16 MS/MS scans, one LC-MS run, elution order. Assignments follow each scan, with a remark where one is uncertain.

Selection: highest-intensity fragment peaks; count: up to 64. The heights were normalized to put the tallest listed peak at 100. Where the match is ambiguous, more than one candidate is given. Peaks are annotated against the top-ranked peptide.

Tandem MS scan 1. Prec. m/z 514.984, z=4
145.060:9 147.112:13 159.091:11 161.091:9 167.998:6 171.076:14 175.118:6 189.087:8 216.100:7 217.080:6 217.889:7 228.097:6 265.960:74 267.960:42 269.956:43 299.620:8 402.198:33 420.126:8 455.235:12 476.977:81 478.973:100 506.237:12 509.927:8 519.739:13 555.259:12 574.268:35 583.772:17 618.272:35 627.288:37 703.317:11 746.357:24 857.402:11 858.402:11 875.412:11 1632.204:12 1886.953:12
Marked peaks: y12²⁺ (627.288), y6 (618.272), b5 (574.268), y4 (402.198), y7 (746.357), y11²⁺ (583.772), y9²⁺ (519.739), y1 (147.112), y10²⁺ (555.259), b6 (703.317), y8-H2O iso1 (858.402), y8 (875.412), y8-H2O (857.402)
Best candidate: KGVC(cam)EETSGAYEKTDTD(-h2o)GK
Posterior probability: 0.60
Alternative assignments: KGVC(cam)EETSGAYEKTDT(-h2o)DGK 0.20; KGVC(cam)EETSGAYEKTD(-h2o)TDGK 0.05
The doubt is over which residue is modified.

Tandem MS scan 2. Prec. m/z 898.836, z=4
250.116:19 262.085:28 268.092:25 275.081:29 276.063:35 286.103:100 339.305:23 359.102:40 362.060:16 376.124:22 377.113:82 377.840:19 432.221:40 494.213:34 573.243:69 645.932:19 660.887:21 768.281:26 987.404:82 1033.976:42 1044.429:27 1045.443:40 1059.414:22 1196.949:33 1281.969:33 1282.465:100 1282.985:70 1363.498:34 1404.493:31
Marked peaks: y23²⁺ iso1 (1282.465), y8 (987.404), b3 (377.113), y10²⁺ (573.243), b3-H2O (359.102), b2 (276.063), y24²⁺ (1363.498), y8²⁺ (494.213), y23²⁺ (1281.969), internal-GGC(cam) (275.081), y9 (1044.429), y18²⁺ (1059.414), internal-TC(cam)N (376.124)
Best candidate: DC(cam)TLTC(cam)NYGNGGC(cam)QHSC(cam)EDTDTGPTC(cam)GC(cam)HQK as its M+2 isotope
Posterior probability: 0.80
Alternative assignments: DC(cam)TLTC(cam)NYGN(deam)GGC(cam)QHSC(cam)EDTDTGPTC(cam)GC(cam)HQK as its M+1 isotope 0.05
Deamidation and a 13C precursor both add about 1 Da.

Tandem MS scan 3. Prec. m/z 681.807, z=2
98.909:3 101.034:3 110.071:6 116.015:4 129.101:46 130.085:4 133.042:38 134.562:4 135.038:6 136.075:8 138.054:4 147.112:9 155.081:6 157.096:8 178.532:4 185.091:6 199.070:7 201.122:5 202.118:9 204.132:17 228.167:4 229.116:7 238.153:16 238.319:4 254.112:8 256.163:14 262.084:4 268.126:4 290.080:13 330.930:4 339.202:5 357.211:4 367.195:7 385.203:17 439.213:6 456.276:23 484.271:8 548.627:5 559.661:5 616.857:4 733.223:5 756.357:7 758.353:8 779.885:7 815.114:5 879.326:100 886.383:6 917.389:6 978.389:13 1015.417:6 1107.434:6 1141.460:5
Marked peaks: y7 (879.326), a1 (129.101), imm. C(cam) (133.042), a4 (456.276), b3 (385.203), b2-H2O (238.153), b2 (256.163), y8 (978.389), internal-EC(cam) (290.080), y1 (147.112), b4 (484.271), b3-H2O (367.195), internal-VE (229.116), y9 (1107.434), internal-PG (155.081), internal-VE-CO (201.122), internal-PGEC(cam)C(cam)E (733.223), internal-EC(cam)-CO (262.084), a3 (357.211), a2 (228.167), y1-NH3 (130.085)
Best candidate: K(fo)VEVPGEC(cam)C(cam)EK
Posterior probability: 0.55
Alternative assignments: (fo)-KVEVPGEC(cam)C(cam)EK 0.25
The doubt is over which residue is modified.

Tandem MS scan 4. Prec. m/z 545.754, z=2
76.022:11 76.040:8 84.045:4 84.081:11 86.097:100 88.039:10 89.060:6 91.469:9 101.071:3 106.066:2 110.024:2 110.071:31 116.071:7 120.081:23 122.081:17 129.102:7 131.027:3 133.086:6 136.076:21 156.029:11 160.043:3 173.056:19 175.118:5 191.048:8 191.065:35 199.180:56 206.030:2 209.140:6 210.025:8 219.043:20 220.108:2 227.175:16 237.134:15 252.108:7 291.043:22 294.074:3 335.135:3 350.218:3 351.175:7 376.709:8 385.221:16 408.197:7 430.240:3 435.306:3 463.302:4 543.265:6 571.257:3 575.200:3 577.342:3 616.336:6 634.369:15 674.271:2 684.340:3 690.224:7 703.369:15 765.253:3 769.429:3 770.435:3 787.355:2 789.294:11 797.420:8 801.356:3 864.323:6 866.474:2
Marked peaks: imm. L/I (86.097), a2 (199.180), imm. H (110.071), imm. Y (136.076), b2 (227.175), b6 (634.369), imm. D (88.039), b7 (797.420), internal-VHN (351.175), internal-VHNG (408.197), y7 (864.323), b4 (463.302), b5 (577.342), a4 (435.306), internal-IVH (350.218), y2 (294.074), internal-NGY (335.135), a7 (769.429), y6 (765.253)
Best candidate: LIVHNGYC(cam)D
Posterior probability: 0.75
Alternative assignments: none found

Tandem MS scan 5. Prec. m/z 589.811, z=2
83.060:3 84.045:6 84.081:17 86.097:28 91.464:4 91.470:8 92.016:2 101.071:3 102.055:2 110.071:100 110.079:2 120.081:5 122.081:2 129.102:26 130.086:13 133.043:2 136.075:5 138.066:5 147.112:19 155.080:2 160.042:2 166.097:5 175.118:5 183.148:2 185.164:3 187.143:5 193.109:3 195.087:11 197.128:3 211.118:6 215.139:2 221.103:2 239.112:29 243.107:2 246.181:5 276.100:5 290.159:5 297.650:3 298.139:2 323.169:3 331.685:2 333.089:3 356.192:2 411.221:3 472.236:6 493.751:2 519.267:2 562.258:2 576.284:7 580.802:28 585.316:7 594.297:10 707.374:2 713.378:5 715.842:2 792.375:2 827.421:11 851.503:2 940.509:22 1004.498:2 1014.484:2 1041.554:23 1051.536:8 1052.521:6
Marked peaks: imm. H (110.071), b2 (239.112), imm. L/I (86.097), p-H2O²⁺ (580.802), y1-H2O (129.102), y9 (1041.554), y8 (940.509), y1 (147.112), imm. K-NH3 (84.081), y1-NH3 (130.086), y7 (827.421), b5 (594.297), y5 (585.316), b5-H2O (576.284), a2 (211.118), imm. E-H2O (84.045), y4 (472.236), y2 (246.181), internal-TL-CO (187.143), y6 (713.378), imm. Q (101.071), b5²⁺ (297.650), internal-TL-H2O (197.128), b9-H2O (1014.484), imm. E (102.055), b2-H2O (221.103), internal-NQ (243.107), b6 (707.374), internal-LNQ (356.192), internal-TL (215.139)
Best candidate: HTLNQID(-h2o)EVK
Posterior probability: 0.75
Alternative assignments: HTLNQIDE(-h2o)VK 0.15
The doubt is over which residue is modified.

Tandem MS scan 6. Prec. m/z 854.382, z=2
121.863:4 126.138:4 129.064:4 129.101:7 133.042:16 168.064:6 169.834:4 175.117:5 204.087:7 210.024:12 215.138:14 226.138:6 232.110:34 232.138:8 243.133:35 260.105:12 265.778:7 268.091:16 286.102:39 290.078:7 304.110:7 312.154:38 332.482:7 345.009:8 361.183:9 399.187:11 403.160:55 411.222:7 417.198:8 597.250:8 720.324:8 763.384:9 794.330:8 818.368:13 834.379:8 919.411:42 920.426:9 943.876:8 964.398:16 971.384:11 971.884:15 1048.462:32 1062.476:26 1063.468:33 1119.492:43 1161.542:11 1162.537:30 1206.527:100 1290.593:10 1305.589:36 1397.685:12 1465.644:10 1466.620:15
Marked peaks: y11 (1206.527), b3 (403.160), y10 (1119.492), y8 (919.411), y12 (1305.589), b2 (243.133), internal-C(cam)V-CO (232.110), y9 (1048.462), imm. C(cam) (133.042), a2 (215.138), y7 (818.368), internal-C(cam)V (260.105), y13 (1465.644), internal-EC(cam) (290.078), y1-H2O (129.101)
Best candidate: IEC(cam)VSAETTED(-h2o)C(cam)IAK
Posterior probability: 0.60
Alternative assignments: IEC(cam)VSAETT(-h2o)EDC(cam)IAK 0.20; IEC(cam)VSAETTE(-h2o)DC(cam)IAK 0.10
The doubt is over which residue is modified.

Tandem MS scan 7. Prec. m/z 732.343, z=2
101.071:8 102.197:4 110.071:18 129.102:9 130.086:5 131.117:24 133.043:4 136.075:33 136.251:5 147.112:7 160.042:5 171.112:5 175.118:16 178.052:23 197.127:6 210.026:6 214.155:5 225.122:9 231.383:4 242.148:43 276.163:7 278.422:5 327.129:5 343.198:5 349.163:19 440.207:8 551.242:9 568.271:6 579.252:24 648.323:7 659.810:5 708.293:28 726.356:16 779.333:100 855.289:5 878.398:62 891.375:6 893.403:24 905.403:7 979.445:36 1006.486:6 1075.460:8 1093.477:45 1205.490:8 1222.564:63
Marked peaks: -
Best candidate: no peptide assigned

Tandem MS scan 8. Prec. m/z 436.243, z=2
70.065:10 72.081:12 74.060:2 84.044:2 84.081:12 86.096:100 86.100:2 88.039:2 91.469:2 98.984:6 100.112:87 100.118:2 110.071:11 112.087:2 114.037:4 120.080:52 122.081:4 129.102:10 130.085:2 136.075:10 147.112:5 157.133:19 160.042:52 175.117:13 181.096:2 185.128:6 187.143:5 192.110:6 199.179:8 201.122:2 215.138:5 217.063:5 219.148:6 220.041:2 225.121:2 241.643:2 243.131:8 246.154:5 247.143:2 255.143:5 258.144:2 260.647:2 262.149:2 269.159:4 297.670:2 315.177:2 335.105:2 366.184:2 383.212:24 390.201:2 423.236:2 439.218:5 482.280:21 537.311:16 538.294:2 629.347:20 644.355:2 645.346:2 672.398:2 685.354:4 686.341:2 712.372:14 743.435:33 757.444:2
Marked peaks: imm. L/I (86.096), imm. F (120.080), y3 (383.212), y4 (482.280), y5 (629.347), y1 (175.117), imm. V (72.081), imm. H (110.071), b2 (243.131), internal-FV-CO (219.148), a2 (215.138), y2 (246.154), y5²⁺ (315.177), y3-NH3 (366.184), y4²⁺ (241.643), imm. T (74.060), internal-FV (247.143), b3 (390.201), imm. R-NH3 (112.087), b2-H2O (225.121)
Best candidate: (fo)-TLFVHAR
Posterior probability: 0.80
Alternative assignments: T(fo)LFVHAR 0.05
The doubt is over which residue is modified.

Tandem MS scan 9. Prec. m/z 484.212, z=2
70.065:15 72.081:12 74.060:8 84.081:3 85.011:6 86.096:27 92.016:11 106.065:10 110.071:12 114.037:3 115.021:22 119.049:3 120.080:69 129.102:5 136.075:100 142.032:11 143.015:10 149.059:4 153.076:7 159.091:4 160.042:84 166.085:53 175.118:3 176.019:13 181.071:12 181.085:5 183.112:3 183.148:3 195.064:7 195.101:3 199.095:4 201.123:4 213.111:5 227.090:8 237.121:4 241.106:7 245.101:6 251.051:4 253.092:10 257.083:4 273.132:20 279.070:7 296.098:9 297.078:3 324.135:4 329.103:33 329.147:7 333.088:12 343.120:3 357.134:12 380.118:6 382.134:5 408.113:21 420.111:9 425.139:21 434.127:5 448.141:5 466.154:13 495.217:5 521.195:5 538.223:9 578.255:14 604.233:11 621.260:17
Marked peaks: imm. Y (136.075), imm. F (120.080), y1 (166.085), imm. L/I (86.096), b3 (425.139), b5-H2O (621.260), imm. H (110.071), b1 (181.071), b2 (296.098), b4 (538.223), imm. T (74.060), y2 (329.147), a1 (153.076)
Best candidate: (carb)-HDELTYF
Posterior probability: 0.90
Alternative assignments: none found

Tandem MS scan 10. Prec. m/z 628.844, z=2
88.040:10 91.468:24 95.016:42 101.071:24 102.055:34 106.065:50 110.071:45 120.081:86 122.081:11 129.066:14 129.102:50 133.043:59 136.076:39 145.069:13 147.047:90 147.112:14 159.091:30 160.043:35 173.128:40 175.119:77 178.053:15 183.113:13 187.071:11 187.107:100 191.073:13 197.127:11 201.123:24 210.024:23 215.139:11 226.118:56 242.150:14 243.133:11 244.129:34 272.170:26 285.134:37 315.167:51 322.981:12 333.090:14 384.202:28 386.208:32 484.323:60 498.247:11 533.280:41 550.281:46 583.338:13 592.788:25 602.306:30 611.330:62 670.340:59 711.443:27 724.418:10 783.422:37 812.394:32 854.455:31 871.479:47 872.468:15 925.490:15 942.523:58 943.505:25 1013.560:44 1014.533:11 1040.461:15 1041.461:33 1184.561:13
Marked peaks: y1 (175.119), y4 (484.323), imm. C(cam) (133.043), y8 (942.523), b2-H2O (226.118), b3 (315.167), y7 (871.479), y9 (1013.560), b2 (244.129), b4 (386.208), y7-NH3 (854.455), y6 (711.443), y8-NH3 (925.490), internal-VAA (242.150)
Best candidate: (carb)-TVAAC(cam)NLPIVR
Posterior probability: 0.90
Alternative assignments: none found

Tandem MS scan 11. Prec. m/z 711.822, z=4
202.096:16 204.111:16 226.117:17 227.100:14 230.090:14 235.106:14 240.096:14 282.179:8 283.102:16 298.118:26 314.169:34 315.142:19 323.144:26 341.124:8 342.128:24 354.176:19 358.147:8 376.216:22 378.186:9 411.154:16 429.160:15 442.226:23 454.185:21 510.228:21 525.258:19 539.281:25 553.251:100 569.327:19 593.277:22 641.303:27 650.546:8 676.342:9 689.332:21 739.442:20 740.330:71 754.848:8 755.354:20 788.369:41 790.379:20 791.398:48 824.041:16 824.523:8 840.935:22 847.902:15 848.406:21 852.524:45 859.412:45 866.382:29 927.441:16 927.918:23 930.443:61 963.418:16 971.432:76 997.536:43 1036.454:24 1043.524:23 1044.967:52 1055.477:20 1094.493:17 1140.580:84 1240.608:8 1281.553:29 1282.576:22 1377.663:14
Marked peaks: y16²⁺ (971.432), y17²⁺ (1044.967), internal-EAL (314.169), y4 (539.281), y17-NH3²⁺ (1036.454), y15²⁺ (927.918), y3 (376.216), y14²⁺ iso1 (848.406), y11²⁺ (689.332), y6 (790.379), y5³⁺ (226.117), y18²⁺ (1094.493), y7 (927.441), a1 (202.096), y14²⁺ (847.902), b1 (230.090), y11 (1377.663), y5 (676.342), b2-NH3 (341.124), b2 (358.147), y10 (1240.608), y12²⁺ (754.848)
Best candidate: (carb)-WQQGNVFSC(cam)SVMHEALHNHYTQK
Posterior probability: 0.65
Alternative assignments: none found

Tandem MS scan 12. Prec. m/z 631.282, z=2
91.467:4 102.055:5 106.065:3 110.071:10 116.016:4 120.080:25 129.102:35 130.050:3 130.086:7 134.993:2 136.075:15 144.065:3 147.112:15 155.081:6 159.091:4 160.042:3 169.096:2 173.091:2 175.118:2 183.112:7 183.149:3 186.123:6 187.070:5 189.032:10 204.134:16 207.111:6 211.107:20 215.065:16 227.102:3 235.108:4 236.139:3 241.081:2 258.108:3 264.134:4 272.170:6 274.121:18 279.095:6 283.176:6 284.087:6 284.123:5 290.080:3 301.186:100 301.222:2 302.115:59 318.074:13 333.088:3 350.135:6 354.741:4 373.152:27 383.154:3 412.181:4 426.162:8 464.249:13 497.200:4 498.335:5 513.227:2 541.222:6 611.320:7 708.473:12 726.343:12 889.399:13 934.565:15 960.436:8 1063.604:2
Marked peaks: y3 (301.186), b2 (302.115), y1-H2O (129.102), b3 (373.152), imm. F (120.080), a2 (274.121), y2 (204.134), imm. Y (136.075), y1 (147.112), y7 (889.399), y4 (464.249), y6 (726.343), b1 (189.032), internal-YDF (426.162), y8 (960.436), y1-NH3 (130.086), y5 (611.320), internal-YD (279.095), y3-H2O (283.176), internal-AYD (350.135), internal-PG (155.081), y2-H2O (186.123), internal-AY-CO (207.111), internal-AY (235.108), internal-AYDF (497.200)
Best candidate: (fo)-C(cam)LAYDFYPGK
Posterior probability: 0.90
Alternative assignments: none found

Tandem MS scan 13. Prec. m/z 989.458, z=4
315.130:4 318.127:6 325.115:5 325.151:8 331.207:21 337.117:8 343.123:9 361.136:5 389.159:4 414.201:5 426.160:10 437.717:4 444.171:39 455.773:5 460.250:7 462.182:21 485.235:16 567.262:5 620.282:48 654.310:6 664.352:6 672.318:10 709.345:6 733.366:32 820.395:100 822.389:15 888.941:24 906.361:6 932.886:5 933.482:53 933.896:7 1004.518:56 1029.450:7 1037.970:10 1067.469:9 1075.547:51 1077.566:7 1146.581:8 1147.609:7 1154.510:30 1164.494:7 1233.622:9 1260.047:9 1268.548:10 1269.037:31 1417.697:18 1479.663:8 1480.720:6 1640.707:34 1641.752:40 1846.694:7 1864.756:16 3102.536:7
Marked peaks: y7 (820.395), y9 (1004.518), y8 (933.482), y10 (1075.547), y5 (620.282), b5-H2O (444.171), y6 (733.366), b5 (462.182), y3 (331.207), y14 (1417.697), internal-PSSAAA (485.235), b7 (672.318), b24²⁺ (1268.548), b24-NH3²⁺ (1260.047), y12 (1233.622), b4-H2O (343.123), y11 (1146.581), y4 (460.250), internal-SET (318.127), b7-H2O (654.310), b4 (361.136)
Best candidate: SGSETPLPETDLAHC(cam)FYSGTVNGDPSSAAALSLC(cam)EGVR as its M+2 isotope
Posterior probability: 0.50
Alternative assignments: SGSETPLPETDLAHC(cam)FYSGTVN(deam)GDPSSAAALSLC(cam)EGVR as its M+1 isotope 0.35
Deamidation and a 13C precursor both add about 1 Da.

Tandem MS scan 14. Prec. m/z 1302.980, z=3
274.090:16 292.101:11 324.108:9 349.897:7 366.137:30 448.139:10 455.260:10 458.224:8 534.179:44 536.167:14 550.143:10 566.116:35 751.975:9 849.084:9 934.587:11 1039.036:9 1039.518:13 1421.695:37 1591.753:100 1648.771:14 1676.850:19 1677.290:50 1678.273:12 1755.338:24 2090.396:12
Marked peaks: y30²⁺ (1677.290), y25²⁺ (1421.695), y32²⁺ (1755.338), b31²⁺ (1648.771), y8 (934.587), b5 (455.260), y18²⁺ (1039.036)
Best candidate: VVAQGVGIPEDSIFTMADRGEC(cam)VPGEQ(deam)EPEPILIPR
Posterior probability: 0.50
Alternative assignments: none found

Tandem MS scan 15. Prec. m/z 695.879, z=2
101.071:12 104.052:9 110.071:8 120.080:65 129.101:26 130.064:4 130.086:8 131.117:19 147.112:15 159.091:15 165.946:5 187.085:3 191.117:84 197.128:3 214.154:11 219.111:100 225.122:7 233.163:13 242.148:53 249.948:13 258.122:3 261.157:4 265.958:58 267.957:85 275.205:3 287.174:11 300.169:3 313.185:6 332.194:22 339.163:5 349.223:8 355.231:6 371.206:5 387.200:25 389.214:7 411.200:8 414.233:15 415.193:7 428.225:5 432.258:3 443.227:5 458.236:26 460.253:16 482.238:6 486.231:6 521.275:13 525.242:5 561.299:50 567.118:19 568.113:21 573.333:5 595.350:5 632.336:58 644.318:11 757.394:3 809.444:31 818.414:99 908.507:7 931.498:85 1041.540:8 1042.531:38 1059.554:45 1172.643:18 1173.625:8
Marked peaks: b2 (219.111), y7 (818.414), y8 (931.498), a2 (191.117), imm. F (120.080), y6 (632.336), internal-IQ (242.148), y5 (561.299), y9 (1059.554), y9-NH3 (1042.531), y1-H2O (129.101), b3 (332.194), y10 (1172.643), b4 (460.253), imm. W (159.091), y4 (414.233), y1 (147.112), y9-H2O²⁺ (521.275), internal-FI-CO (233.163), imm. Q (101.071), internal-IQ-CO (214.154), y1-NH3 (130.086), y9-H2O (1041.540), internal-FD(-h2o)AV (415.193), internal-FIQ (389.214), internal-IQL (355.231), b4-NH3 (443.227), b5 (573.333), internal-LWA (371.206), internal-QLW (428.225), internal-FI (261.157), internal-WA (258.122), internal-LW (300.169), a4 (432.258)
Best candidate: AFIQLWAFD(-h2o)AVK
Posterior probability: 0.85
Alternative assignments: none found

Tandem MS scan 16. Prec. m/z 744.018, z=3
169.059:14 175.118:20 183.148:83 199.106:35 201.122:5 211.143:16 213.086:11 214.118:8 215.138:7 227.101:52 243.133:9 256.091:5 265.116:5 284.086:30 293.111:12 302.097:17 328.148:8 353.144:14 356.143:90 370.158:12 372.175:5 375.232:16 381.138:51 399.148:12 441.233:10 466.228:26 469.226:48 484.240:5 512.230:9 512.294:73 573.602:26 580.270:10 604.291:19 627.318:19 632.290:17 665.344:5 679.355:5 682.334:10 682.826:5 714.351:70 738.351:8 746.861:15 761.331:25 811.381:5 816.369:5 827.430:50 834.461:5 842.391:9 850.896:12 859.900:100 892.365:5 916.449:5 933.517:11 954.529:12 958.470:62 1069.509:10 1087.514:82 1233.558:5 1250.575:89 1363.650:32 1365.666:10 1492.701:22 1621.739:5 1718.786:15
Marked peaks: y14²⁺ (859.900), internal-PEE (356.143), y10 (1250.575), internal-PI-CO (183.148), y9 (1087.514), y4 (512.294), y6 (714.351), y8 (958.470), internal-PE (227.101), b4-H2O (381.138), y7 (827.430), internal-IPEE (469.226), internal-PE-CO (199.106), y11 (1363.650), b3-H2O (284.086), internal-PEELYE (761.331), y12 (1492.701), y1 (175.118), y5 (627.318), internal-PEELY (632.290), b3 (302.097), y3 (375.232), internal-PI (211.143), y12²⁺ (746.861), y14 (1718.786), b2-H2O (169.059), b4 (399.148), internal-YE (293.111), y14-H2O²⁺ (850.896), internal-DP (213.086), y11²⁺ (682.334), y9-H2O (1069.509), b5 (512.230), internal-EL (243.133), internal-EL-CO (215.138), a5 (484.240), y13²⁺ (811.381), y10-NH3 (1233.558), y13 (1621.739), internal-LS (201.122), internal-EEL (372.175), internal-YE-CO (265.116), y15²⁺ (916.449)
Best candidate: EGDPIPEELYEMLSDHSIR
Posterior probability: 0.99
Alternative assignments: none found

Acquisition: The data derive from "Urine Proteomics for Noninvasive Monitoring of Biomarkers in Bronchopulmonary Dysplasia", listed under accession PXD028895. This sample is of Homo sapiens origin. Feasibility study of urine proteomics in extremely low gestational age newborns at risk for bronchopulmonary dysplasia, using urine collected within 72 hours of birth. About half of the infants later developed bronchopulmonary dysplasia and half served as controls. Recorded for this sample: material: urine; time: within 72 hours of birth; extract: MStern Blotting tryptic digest. The proteins were cleaved with trypsin. Instrument = Q Exactive; fragmentation = HCD.